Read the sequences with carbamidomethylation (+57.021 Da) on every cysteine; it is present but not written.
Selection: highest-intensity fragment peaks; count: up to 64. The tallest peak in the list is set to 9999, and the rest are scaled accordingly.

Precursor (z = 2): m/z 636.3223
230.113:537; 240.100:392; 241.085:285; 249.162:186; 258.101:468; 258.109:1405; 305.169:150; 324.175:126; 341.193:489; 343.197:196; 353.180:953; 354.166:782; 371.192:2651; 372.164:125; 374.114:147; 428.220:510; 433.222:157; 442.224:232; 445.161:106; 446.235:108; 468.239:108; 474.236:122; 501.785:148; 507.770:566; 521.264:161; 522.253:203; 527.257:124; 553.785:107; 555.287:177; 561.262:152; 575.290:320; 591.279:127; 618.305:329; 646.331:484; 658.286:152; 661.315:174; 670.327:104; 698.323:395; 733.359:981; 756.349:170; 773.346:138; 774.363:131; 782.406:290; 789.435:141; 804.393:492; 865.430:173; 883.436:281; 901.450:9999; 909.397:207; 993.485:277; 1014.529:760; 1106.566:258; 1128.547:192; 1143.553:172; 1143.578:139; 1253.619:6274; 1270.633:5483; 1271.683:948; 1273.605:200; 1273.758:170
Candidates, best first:
- QEIPASAFSHGK, probability 99%
Modifications: none; Precursor error: -0.4 ppm; Cleavages seen: 9 of 11; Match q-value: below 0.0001; Protein match: Sulfatase (Amuc_0451, B2UNH7); Position in protein: 705-716; Measured neutral mass: 1270.630 Da; Order not shown by the fragments: H10-K12
Matched peaks: y9 at 901.450 | b3 at 371.192 | b2 at 258.109 | y7 at 733.359 | b3-H2O at 353.180 | b3-NH3 at 354.166 | y10 at 1014.529 | y10 2+ at 507.770 | a2 at 230.113 | y4 at 428.220 | y8 at 804.393 | y3 at 341.193 | y6 at 646.331 | b2-H2O at 240.100 | y5 at 575.290 | b2-NH3 at 241.085 | y9-H2O at 883.436 | y9-H2O 2+ at 442.224 | b5-NH3 at 522.253 | a3 at 343.197 | b5-H2O at 521.264 | internal PASAFS at 561.262 | y11 at 1143.578 | internal FSH at 372.164 | internal PASAF at 474.236 | b4 at 468.239

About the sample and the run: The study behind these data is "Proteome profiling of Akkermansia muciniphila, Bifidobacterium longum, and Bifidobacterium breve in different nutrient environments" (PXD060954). Sample source (organism): Akkermansia muciniphila ATCC BAA-835. Sample details: strain: ATCC BAA-835; treatment: monoculture; medium: BHI base medium; material: cell pellet; time: 24 h. Protease for the digest: trypsin. Instrument of acquisition: timsTOF Pro.